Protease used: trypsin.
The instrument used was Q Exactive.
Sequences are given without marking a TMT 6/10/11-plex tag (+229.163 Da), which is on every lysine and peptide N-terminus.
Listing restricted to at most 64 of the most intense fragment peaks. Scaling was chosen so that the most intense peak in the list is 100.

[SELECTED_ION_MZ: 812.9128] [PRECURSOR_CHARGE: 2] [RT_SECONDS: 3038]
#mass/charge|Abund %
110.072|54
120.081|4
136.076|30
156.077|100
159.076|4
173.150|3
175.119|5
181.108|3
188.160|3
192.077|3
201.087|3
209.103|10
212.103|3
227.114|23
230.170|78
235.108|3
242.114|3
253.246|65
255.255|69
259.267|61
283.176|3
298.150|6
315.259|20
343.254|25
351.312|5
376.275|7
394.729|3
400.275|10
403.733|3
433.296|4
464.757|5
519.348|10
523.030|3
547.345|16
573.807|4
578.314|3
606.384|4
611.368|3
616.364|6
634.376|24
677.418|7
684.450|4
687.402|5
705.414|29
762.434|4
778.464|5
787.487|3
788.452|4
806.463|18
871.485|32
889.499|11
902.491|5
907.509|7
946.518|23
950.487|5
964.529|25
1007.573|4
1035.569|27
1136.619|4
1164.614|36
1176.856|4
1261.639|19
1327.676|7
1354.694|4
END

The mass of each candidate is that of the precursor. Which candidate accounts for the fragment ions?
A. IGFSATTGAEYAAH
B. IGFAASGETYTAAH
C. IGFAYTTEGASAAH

A fits best. Matched b and y ions stand at 14 for A, 7 for B and 7 for C.

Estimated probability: 0.99
Peak labels: 156.077 = y1, 230.170 = tag ion, 110.072 = imm(H), 1164.614 = b10, 136.076 = imm(Y), 705.414 = b5, 1035.569 = b9, 343.254 = b1, 964.529 = b8, 634.376 = b4, 946.518 = b8-H2O, 227.114 = y2, 315.259 = a1, 806.463 = b6, 547.345 = b3, 889.499 = b7-H2O, 209.103 = y2-H2O, 519.348 = a3, 400.275 = b2, 677.418 = a5, 1327.676 = b11, 907.509 = b7, 616.364 = b4-H2O, 298.150 = y3, 778.464 = a6, 687.402 = b5-H2O, 1136.619 = a10, 120.081 = imm(F), 788.452 = b6-H2O, 1007.573 = a9, 159.076 = internal SA, 606.384 = a4, 235.108 = internal FS, 201.087 = internal AE